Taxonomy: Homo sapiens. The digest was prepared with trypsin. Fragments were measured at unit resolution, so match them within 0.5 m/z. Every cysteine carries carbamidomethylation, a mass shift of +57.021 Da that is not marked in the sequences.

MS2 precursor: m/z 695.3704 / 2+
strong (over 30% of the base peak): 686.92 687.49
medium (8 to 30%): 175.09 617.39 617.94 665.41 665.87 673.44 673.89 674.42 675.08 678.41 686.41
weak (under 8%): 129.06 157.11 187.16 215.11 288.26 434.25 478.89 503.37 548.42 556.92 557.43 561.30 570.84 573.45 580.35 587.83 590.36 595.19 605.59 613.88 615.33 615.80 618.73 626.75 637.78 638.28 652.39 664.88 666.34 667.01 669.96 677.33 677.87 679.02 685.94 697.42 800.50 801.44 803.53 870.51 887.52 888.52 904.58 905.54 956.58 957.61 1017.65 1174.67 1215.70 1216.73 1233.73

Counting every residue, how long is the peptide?
11 residues.

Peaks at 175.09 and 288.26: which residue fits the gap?
Observed 113.17, residue mass 113.08, matched to leucine or isoleucine (L/I).

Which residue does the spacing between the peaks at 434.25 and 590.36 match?
The distance between the peaks is 156.11, which fits the residue mass of arginine (R), 156.10.

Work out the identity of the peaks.
y1-H2O = 157.11, y1 = 175.09, y2 = 288.26, b3 = 434.25, y4 = 503.37, y9++ = 556.92, b4 = 590.36, y5-NH3 = 615.33, b5 = 687.49, y7 = 800.50, y7 13C = 801.44, b7 = 887.52, b7 13C = 888.52, y8 = 956.58, y8 13C = 957.61, b10 = 1215.70, b10 13C = 1216.73

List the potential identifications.
YNRRPAETNLR 99%

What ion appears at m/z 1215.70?
The signal at m/z 1215.70 corresponds to b10, namely the first 10 residues (YNRRPAETNL), charge 1+.

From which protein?
Glutamine synthetase (GLUL, P15104), residues 104 to 114.